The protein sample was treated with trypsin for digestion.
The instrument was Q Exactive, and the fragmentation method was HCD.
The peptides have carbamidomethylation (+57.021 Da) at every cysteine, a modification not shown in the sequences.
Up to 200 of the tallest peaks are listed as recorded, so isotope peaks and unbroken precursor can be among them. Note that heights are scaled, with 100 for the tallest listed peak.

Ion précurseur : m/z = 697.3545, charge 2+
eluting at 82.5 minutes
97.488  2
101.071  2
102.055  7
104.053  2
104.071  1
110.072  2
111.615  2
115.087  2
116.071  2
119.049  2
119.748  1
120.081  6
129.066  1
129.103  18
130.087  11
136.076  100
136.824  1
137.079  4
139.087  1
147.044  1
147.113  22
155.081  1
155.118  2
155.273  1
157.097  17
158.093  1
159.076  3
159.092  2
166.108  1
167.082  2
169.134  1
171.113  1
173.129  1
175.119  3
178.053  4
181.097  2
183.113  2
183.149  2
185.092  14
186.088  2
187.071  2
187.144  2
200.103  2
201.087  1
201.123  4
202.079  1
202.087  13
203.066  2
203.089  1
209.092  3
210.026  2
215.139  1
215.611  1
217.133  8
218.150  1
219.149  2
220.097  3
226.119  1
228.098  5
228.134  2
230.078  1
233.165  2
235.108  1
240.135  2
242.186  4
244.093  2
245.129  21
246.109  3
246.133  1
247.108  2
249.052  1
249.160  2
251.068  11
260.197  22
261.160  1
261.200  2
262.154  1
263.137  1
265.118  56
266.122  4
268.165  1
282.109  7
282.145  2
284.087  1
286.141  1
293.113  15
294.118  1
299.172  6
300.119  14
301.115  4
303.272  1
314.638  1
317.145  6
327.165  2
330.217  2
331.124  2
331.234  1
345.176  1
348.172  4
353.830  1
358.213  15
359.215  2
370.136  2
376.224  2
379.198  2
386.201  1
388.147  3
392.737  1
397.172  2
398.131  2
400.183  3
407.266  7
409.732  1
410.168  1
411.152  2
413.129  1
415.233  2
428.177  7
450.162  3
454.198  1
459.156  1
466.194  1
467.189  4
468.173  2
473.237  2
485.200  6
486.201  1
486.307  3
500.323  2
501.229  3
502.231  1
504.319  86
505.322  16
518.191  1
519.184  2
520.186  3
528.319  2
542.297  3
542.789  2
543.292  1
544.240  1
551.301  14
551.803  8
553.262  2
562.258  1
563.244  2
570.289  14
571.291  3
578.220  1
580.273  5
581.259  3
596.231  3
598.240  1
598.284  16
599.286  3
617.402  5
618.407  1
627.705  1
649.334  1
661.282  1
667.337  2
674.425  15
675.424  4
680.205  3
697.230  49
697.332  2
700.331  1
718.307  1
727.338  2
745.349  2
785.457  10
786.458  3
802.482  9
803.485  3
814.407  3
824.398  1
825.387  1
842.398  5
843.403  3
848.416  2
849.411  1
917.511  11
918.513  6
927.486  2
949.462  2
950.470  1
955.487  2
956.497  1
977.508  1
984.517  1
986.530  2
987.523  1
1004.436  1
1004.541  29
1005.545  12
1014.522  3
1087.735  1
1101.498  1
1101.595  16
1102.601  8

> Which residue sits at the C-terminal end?
The residue is lysine (K).

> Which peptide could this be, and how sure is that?
  YEPSDQGLPFLK: 99%

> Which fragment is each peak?
136.076 Imm-Y; 504.319 y4; 265.118 a2; 1004.541 y9; 147.113 y1; 260.197 y2; 245.129 int(PF); 129.103 y1-H2O; 157.097 int(PS-CO); 505.322 y4 iso1; 598.284 int(PSDQGL); 1101.595 y10; 358.213 int(LPF); 674.425 y6; 293.113 b2; 185.092 int(PS); 300.119 int(PSD); 551.301 y10++; 1005.545 y9 iso1; 130.087 y1-NH3; 917.511 y8; 785.457 y7-NH3; 802.482 y7; 217.133 int(PF-CO); 551.803 y10++ iso1; 1102.601 y10 iso1; 282.109 int(PSD-H2O); 102.055 Imm-E; 428.177 int(PSDQ); 407.266 y3; 120.081 Imm-F; 918.513 y8 iso1; 299.172 int(QGL); 485.200 int(PSDQG); 617.402 y5; 137.079 Imm-Y iso1; 301.115 int(DQG); 266.122 a2 iso1; 675.424 y6 iso1; 242.186 y2-H2O; 599.286 int(PSDQGL) iso1; 803.485 y7 iso1; 542.297 y10-H2O++; 486.307 y4-H2O; 786.458 y7-NH3 iso1; 388.147 int(SDQG); 244.093 int(DQ); 186.088 int(QG); 101.071 Imm-Q; 359.215 int(LPF) iso1; 167.082 int(PS-H2O); 261.200 y2 iso1; 986.530 y9-H2O; 203.066 int(SD); 331.124 int(SDQ); 542.789 y10-NH3++; 415.233 int(GLPF); 233.165 int(FL-CO); 246.133 int(PF) iso1; 618.407 y5 iso1; 486.201 int(PSDQG) iso1; 171.113 int(GL); 294.118 b2 iso1; 268.165 int(GLP); 543.292 y10-NH3++ iso1; 158.093 int(QG-CO); 261.160 int(FL)

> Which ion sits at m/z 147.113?
Assignment for m/z 147.113: y1, i.e. the last residue (K), charge 1+.